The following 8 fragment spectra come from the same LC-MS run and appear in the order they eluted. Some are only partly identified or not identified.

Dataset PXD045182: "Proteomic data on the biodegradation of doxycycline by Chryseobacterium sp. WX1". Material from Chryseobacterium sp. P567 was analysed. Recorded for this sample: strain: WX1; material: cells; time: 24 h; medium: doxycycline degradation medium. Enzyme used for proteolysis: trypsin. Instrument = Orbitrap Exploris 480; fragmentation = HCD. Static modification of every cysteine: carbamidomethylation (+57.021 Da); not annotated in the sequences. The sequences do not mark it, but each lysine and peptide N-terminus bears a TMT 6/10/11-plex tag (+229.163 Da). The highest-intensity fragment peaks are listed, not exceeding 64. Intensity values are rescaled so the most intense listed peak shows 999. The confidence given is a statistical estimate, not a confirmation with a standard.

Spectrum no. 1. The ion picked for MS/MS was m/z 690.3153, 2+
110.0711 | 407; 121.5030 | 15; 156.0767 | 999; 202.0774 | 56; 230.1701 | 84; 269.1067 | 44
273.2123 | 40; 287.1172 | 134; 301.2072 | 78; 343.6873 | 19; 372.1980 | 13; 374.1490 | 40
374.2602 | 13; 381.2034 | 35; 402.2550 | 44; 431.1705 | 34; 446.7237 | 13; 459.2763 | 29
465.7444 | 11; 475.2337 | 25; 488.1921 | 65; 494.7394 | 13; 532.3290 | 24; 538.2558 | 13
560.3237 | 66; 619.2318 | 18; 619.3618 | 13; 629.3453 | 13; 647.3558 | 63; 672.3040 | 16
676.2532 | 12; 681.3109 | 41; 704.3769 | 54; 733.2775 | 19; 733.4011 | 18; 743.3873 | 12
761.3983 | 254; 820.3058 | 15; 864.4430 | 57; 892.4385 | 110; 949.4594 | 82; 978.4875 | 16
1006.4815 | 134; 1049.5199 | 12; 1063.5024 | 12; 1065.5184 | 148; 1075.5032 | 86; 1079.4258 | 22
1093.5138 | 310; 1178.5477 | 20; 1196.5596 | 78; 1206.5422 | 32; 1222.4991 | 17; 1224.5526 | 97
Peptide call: ATGTSGGMGGSMH (99%)
Monoisotopic mass: 1378.6172 Da
Precursor mass error: -0.9 ppm
Bond coverage: 12 of 12
Observed mass: 1378.616 Da
Order not fixed by the main ion series: none
What each peak is: 156.08 = y1 | 287.12 = y2 | 374.15 = y3 | 431.17 = y4 | 488.19 = y5 | 619.23 = y6 | 676.25 = y7 | 733.28 = y8 | 820.31 = y9 | 1079.43 = y12 | 301.21 = b1 | 402.26 = b2 | 459.28 = b3 | 560.32 = b4 | 647.36 = b5 | 704.38 = b6 | 761.40 = b7 | 892.44 = b8 | 949.46 = b9 | 1006.48 = b10 | 1093.51 = b11 | 1224.55 = b12 | 269.11 = y2-H2O | 629.35 = b5-H2O | 743.39 = b7-H2O | 1075.50 = b11-H2O | 1206.54 = b12-H2O | 273.21 = a1 | 374.26 = a2 | 532.33 = a4 | 619.36 = a5 | 733.40 = a7 | 864.44 = a8 | 978.49 = a10 | 1065.52 = a11 | 1196.56 = a12 | 681.31 = precursor-H2O 2+ | 110.07 = immonium H | 230.17 = whole tag

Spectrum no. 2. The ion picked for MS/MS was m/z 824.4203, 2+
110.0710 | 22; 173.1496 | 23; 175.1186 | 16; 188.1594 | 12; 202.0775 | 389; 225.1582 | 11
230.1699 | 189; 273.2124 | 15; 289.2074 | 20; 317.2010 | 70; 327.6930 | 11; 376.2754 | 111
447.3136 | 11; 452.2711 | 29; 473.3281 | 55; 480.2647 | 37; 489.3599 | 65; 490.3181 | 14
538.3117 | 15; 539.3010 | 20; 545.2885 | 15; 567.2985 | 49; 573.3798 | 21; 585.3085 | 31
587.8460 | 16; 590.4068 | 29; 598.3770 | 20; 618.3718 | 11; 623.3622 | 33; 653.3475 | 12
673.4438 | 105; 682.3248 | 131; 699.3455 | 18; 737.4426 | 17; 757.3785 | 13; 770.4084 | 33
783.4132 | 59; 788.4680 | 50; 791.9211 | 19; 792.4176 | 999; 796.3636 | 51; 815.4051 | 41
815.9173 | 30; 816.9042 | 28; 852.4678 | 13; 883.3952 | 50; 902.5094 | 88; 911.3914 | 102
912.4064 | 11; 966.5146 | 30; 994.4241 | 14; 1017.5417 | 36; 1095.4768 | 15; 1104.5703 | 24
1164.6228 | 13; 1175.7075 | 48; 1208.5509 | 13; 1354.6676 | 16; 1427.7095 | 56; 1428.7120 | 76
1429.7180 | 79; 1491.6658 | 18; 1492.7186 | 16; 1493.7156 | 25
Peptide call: SYSN(deam)NDM(ox)TLK (99%)
Monoisotopic mass: 1646.8227 Da
Precursor mass error: +2.0 ppm
Bond coverage: 9 of 9
Observed mass: 1646.826 Da
Order not fixed by the main ion series: none
What each peak is: 376.28 = y1 | 489.36 = y2 | 590.41 = y3 | 737.44 = y4 | 852.47 = y5 | 966.51 = y6 | 317.20 = b1 | 480.26 = b2 | 567.30 = b3 | 682.32 = b4 | 796.36 = b5 | 911.39 = b6 | 573.38 = y3-NH3 | 673.44 = y4-CH4SO | 788.47 = y5-CH4SO | 902.51 = y6-CH4SO | 1017.54 = y7-CH4SO | 1104.57 = y8-CH4SO | 994.42 = b7-CH4SO | 1095.48 = b8-CH4SO | 289.21 = a1 | 452.27 = a2 | 539.30 = a3 | 883.40 = a6 | 792.42 = precursor-CH4SO 2+ | 815.41 = precursor-H2O 2+ | 230.17 = whole tag

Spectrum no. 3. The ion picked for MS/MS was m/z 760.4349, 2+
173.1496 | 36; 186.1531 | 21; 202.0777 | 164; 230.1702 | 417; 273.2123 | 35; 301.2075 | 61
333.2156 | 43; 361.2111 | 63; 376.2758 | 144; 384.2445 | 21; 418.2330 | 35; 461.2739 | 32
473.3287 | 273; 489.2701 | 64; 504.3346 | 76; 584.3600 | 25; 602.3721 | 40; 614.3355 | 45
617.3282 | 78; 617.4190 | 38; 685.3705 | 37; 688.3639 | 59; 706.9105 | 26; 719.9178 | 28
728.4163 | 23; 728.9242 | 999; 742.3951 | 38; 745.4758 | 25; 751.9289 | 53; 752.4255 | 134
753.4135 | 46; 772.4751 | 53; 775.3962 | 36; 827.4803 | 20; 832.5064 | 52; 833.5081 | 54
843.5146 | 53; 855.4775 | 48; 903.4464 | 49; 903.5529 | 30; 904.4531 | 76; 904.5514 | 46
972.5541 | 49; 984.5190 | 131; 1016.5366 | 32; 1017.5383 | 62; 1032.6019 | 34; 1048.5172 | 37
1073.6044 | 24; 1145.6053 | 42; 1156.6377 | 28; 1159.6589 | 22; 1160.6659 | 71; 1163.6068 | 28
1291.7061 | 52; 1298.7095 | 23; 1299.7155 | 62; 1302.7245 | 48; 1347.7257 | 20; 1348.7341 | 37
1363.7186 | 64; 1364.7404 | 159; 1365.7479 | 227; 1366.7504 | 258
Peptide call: MGAQASQIQK (99%)
Monoisotopic mass: 1518.8594 Da
Precursor mass error: -2.7 ppm
Bond coverage: 9 of 9
Observed mass: 1518.855 Da
Order not fixed by the main ion series: none
What each peak is: 376.28 = y1 | 504.33 = y2 | 617.42 = y3 | 745.48 = y4 | 832.51 = y5 | 903.55 = y6 | 1159.66 = y9 | 361.21 = b1 | 418.23 = b2 | 489.27 = b3 | 617.33 = b4 | 688.36 = b5 | 775.40 = b6 | 903.45 = b7 | 1016.54 = b8 | 333.22 = a1 | 461.27 = a3 | 751.93 = precursor-NH3 2+ | 230.17 = whole tag | 833.51 = y5 iso1

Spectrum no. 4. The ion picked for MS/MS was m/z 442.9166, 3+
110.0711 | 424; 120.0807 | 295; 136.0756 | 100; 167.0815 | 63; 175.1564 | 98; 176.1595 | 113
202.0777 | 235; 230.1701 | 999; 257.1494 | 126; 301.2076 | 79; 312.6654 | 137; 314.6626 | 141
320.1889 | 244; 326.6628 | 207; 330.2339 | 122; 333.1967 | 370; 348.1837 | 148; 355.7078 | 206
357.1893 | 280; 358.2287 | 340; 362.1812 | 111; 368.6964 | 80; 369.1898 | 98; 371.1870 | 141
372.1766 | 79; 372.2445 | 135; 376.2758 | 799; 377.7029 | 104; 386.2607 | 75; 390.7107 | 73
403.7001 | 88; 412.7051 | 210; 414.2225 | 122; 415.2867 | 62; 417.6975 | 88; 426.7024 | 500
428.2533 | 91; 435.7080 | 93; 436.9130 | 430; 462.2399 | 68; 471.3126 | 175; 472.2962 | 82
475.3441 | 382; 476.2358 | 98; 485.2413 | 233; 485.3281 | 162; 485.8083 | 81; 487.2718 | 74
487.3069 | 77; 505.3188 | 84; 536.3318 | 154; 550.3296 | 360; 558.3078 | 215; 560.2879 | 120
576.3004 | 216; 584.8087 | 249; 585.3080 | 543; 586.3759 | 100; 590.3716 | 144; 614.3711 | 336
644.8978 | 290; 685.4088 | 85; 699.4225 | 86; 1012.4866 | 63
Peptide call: not identified
Observed mass: 1325.728 Da

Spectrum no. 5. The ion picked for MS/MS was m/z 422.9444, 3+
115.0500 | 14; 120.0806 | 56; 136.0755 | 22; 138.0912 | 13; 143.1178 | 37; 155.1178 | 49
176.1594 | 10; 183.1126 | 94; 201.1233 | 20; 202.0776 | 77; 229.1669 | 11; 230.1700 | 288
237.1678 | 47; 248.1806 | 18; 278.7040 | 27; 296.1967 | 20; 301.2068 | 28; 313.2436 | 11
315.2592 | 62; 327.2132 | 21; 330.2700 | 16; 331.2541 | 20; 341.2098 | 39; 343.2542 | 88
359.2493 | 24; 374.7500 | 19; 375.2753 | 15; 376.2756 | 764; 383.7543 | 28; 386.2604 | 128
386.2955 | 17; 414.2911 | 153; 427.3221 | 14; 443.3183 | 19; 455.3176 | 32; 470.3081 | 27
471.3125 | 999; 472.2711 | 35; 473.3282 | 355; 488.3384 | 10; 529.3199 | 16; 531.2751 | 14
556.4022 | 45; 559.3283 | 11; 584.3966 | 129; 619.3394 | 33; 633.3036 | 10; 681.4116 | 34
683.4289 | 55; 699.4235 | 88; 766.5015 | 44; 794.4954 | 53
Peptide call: IAGID(-h2o)LPK (85%)
Monoisotopic mass: 1265.8113 Da
Precursor mass error: +0.1 ppm
Bond coverage: 7 of 7
Observed mass: 1265.811 Da
Order not fixed by the main ion series: none
What each peak is: 376.28 = y1 | 473.33 = y2 | 237.17 = y2 2+ | 683.43 = y4 | 343.25 = b1 | 414.29 = b2 | 471.31 = b3 | 584.40 = b4 | 681.41 = b5 | 794.50 = b6 | 359.25 = y1-NH3 | 455.32 = y2-H2O | 315.26 = a1 | 386.30 = a2 | 443.32 = a3 | 556.40 = a4 | 766.50 = a6 | 230.17 = whole tag

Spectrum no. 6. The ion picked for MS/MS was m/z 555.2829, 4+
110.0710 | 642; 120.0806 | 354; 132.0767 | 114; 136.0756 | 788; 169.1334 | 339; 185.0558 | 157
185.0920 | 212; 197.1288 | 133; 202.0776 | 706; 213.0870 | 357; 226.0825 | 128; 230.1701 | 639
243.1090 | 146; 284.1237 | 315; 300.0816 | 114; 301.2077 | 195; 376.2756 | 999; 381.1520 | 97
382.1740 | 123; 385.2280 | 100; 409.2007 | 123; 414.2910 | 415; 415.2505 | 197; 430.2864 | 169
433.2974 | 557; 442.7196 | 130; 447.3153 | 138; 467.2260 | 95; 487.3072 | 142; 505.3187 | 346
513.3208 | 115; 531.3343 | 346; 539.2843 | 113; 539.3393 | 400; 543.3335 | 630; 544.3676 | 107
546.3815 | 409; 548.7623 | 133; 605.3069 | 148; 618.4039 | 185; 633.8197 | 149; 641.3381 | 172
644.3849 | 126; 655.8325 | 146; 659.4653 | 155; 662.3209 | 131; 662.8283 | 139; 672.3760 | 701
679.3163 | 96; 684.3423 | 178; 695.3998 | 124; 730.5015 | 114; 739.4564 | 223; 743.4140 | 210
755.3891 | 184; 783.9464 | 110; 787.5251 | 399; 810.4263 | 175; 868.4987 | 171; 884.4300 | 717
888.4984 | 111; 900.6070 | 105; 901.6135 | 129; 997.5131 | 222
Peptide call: AIEEATTLEMPM(ox)LEK and a calcium ion in place of two protons (+37.947 Da), position not fixed by the fragments (60%); alternatively AIEEATTLEM(ox)PMLEK and a calcium ion in place of two protons (+37.947 Da), position not fixed by the fragments (30%)
The doubt is over which residue is modified.
Observed mass: 2217.102 Da
What each peak is for the first candidate: 376.28 = y1 | 505.32 = y2 | 618.40 = y3 | 301.21 = b1 | 414.29 = b2 | 543.33 = b3 | 672.38 = b4 | 743.41 = b5 | 487.31 = y2-H2O | 679.32 = y9-NH3 2+ | 644.38 = a4 | 539.28 = precursor-CH4SO 4+ | 230.17 = whole tag

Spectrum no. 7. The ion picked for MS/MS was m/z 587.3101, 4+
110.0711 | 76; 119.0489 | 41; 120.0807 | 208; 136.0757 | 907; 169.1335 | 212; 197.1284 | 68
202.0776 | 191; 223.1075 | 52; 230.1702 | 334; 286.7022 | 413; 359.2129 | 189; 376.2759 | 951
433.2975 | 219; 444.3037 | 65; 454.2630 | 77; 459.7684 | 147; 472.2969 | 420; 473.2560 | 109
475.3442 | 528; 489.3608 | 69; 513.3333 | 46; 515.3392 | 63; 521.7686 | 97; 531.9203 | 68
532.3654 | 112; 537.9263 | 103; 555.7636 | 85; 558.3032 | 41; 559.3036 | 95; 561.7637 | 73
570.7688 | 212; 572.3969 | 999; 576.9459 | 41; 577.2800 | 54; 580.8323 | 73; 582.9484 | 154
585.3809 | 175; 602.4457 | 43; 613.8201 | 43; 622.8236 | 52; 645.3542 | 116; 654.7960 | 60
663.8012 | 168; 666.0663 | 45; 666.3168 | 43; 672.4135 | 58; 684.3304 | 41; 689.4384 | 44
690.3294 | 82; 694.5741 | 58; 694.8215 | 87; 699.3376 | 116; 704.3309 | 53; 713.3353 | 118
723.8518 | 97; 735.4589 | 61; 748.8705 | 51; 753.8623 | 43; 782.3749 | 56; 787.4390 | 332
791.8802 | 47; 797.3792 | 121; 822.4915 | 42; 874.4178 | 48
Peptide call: ELISDLSDEGVVSYPVK and a calcium ion in place of two protons (+37.947 Da), position not fixed by the fragments (90%)
Observed mass: 2345.211 Da
What each peak is: 376.28 = y1 | 475.34 = y2 | 572.40 = y3 | 286.70 = y3 2+ | 735.46 = y4 | 822.49 = y5 | 622.82 = y9 2+ | 723.85 = y11 2+ | 359.21 = b1 | 472.30 = b2 | 585.38 = b3 | 672.41 = b4 | 787.44 = b5 | 613.82 = y9-H2O 2+ | 444.30 = a2 | 169.13 = int PV-CO | 197.13 = int PV | 136.08 = immonium Y | 230.17 = whole tag

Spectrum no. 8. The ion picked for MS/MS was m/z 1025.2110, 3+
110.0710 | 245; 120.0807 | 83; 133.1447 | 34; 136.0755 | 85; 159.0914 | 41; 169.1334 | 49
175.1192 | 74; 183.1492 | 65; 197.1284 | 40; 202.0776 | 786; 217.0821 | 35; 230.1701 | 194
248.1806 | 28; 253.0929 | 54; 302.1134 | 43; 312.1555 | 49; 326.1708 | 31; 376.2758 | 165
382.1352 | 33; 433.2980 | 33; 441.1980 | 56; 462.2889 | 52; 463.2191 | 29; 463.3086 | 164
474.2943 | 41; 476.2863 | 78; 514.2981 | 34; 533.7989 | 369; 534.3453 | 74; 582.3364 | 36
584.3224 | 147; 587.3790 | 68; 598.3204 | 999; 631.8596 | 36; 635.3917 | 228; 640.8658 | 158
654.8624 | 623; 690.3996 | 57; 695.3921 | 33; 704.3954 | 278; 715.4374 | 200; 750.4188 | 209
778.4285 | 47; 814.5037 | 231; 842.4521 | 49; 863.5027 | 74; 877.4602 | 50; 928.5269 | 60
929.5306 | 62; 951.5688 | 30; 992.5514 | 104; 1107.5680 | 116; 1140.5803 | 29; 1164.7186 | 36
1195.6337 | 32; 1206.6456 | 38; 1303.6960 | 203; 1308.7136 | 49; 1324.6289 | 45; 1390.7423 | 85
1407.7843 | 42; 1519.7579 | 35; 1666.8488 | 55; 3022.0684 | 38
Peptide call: MLLQVHDELVFESP(ox)IDEIDAASK (30%)
Observed mass: 3072.611 Da
What each peak is: 376.28 = y1 | 463.31 = y2 | 534.35 = y3 | 1303.70 = y10 | 1519.76 = y12 | 1666.85 = y13 | 474.29 = b2 | 587.38 = b3 | 715.44 = b4 | 814.50 = b5 | 951.57 = b6 | 476.29 = b6 2+ | 533.80 = b7 2+ | 1195.63 = b8 | 598.32 = b8 2+ | 1308.71 = b9 | 654.86 = b9 2+ | 1407.78 = b10 | 704.40 = b10 2+ | 842.45 = b12 2+ | 695.39 = b10-H2O 2+ | 877.46 = b13-NH3 2+ | 217.08 = int ES | 253.09 = int HD | 382.14 = int HDE | 463.22 = int VFES | 110.07 = immonium H | 120.08 = immonium F | 230.17 = whole tag